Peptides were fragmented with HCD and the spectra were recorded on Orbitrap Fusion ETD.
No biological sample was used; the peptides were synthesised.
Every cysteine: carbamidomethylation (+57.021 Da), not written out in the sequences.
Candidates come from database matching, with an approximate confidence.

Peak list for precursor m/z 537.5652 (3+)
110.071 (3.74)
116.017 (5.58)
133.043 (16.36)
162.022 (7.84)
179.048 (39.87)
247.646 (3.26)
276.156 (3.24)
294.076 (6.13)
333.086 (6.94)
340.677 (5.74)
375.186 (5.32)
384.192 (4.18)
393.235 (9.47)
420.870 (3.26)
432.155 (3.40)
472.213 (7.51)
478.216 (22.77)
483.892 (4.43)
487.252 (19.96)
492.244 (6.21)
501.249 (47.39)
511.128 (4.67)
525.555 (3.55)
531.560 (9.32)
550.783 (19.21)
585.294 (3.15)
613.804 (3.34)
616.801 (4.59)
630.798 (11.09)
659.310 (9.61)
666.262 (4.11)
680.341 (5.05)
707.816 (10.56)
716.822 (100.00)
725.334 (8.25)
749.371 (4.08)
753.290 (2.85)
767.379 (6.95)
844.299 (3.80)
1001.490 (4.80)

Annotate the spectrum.
  179.048 y1
  294.076 y2
  511.128 y4
  844.299 y7
  393.235 b3
  247.646 b4(2+)
  276.156 b5(2+)
  680.341 b6
  340.677 b6(2+)
  767.379 b7
  384.192 b7(2+)
  1001.490 b9
  501.249 b9(2+)
  550.783 b10(2+)
  630.798 b11(2+)
  659.310 b12(2+)
  716.822 b13(2+)
  333.086 y3-H2O
  749.371 b7-H2O
  375.186 b7-H2O(2+)
  492.244 b9-H2O(2+)
  707.816 b13-H2O(2+)
  531.560 prec-H2O(3+)
  432.155 VCGD internal
  666.262 PHVCGD internal
  110.071 immonium H
  133.043 immonium C(cam)

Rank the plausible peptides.
RVHTGESPHVCGDC - very high, 99%

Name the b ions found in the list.
b3, b4, b5, b6, b7, b9, b10, b11, b12 and b13.